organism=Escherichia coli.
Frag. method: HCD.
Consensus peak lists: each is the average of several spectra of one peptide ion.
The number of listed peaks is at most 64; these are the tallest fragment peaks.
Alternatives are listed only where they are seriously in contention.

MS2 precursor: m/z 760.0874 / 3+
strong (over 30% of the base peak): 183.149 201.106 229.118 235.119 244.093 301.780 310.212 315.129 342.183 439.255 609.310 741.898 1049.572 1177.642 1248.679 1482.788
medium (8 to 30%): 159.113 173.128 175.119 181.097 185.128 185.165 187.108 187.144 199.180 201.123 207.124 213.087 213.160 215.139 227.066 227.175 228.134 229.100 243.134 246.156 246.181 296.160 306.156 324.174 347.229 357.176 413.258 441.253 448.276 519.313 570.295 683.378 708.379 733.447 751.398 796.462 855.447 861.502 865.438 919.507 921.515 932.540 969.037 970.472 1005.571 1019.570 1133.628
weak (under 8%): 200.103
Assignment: MPLVEIIPHAGTSAQTIATTVK [0.99]
PTMs: none | Molecular formula: C101H172N26O31S | Calculated mass: 2277.2403 Da | Protein: Fatty acid oxidation complex subunit alpha (fadJ, P77399) | Residues: 454-475 | Species: Escherichia coli
Assigned peaks:
246.181 → y2
347.229 → y3
448.276 → y4
519.313 → y5
733.447 → y7
861.502 → y8
932.540 → y9
1019.570 → y10
1177.642 → y12
1248.679 → y13
1482.788 → y15
741.898 → y15++
919.507 → y18++
969.037 → y19++
229.100 → b2
342.183 → b3
441.253 → b4
570.295 → b5
683.378 → b6
796.462 → b7
324.174 → b3-H2O
201.106 → a2
413.258 → a4
306.156 → internal-PHA
310.212 → internal-PLV
439.255 → internal-PLVE